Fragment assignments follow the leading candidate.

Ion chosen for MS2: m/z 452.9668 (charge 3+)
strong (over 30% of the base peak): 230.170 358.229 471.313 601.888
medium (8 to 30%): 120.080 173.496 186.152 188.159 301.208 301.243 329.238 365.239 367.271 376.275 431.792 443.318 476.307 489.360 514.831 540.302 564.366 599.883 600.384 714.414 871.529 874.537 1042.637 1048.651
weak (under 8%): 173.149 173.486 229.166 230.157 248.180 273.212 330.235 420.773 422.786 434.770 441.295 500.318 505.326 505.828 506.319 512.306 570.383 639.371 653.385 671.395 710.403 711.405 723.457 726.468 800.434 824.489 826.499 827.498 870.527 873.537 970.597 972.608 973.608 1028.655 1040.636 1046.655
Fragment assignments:
* 376.275 = y1
* 489.360 = y2
* 358.229 = y4++
* 1028.655 = y7
* 514.831 = y7++
* 329.238 = b1
* 505.828 = y7-H2O++
* 506.319 = y7-NH3++
* 301.243 = a1
* 230.170 = intact tag
Candidates:
- (tmt)-VISLPELK(tmt): 90%
Modifications: a TMT 6/10/11-plex tag on the N-terminus and a TMT 6/10/11-plex tag on K8 | Formula: C58[13C]8H115N11[15N]2O16 | Monoisotopic mass: 1355.8794 Da | Mass error: -0.6 ppm | Matched intensity: 33% | Bonds covered: 4 of 7 | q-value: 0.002 | Observed mass: 1355.879 Da

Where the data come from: Organism: Sus scrofa domesticus. Sample conditions: strain: Large White; material: myocardial tissue. The proteins were cleaved with trypsin. The instrument in this experiment was Orbitrap Fusion; ions were fragmented by HCD.